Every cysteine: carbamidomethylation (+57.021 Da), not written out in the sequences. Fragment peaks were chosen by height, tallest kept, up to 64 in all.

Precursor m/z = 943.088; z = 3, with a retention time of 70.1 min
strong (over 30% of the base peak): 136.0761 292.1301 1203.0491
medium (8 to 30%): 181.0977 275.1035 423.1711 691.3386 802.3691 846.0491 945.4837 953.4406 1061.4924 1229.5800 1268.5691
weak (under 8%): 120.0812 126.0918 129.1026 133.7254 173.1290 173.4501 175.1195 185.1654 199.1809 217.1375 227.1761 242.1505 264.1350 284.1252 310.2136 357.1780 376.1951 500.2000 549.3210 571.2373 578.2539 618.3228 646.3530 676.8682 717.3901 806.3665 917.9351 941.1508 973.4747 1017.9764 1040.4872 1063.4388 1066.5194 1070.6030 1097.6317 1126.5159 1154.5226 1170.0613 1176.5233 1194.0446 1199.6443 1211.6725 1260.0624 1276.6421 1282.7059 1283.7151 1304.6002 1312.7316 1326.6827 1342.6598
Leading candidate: YQMPGESEAPEEHLYLFDLSDNSR
Match confidence: very high
Modified residues: none | Monoisotopic mass: 2826.2443 Da | Intensity explained: 76% | Cleavages seen: 15 of 23 | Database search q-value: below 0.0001 | Observed mass: 2826.242 Da
Peak annotations:
y(1)	175.1195
y(3)	376.1951
y(5)	578.2539
y(6)	691.3386
y(7)	806.3665
y(8)	953.4406
y(9)	1066.5194
y(10)	1229.5800
y(11)	1342.6598
y(15)²⁺	917.9351
y(17)²⁺	1017.9764
y(18)²⁺	1061.4924
y(20)²⁺	1154.5226
y(21)²⁺	1203.0491
y(21)³⁺	802.3691
y(22)²⁺	1268.5691
y(22)³⁺	846.0491
b(2)	292.1301
b(3)	423.1711
y(21)-H2O²⁺	1194.0446
y(22)-NH3²⁺	1260.0624
b(2)-NH3	275.1035
a(2)	264.1350
internal PGE	284.1252
internal PGESE	500.2000
internal PGESEA	571.2373
imm F	120.0812
imm Y	136.0761

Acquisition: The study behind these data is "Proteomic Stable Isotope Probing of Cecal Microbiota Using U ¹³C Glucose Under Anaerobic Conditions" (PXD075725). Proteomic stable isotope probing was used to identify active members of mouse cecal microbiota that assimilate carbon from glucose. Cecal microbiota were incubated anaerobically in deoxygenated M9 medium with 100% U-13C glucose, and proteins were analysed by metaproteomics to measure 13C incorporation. Experimental condition: organism: mouse cecal microbiota; treatment: 100% U-13C glucose labelling; medium: deoxygenated M9 medium with 0.3 g/L sodium thioglycolate; setting: anaerobic incubation. Digestion: trypsin. How were the spectra acquired? On Orbitrap Fusion Lumos, using HCD.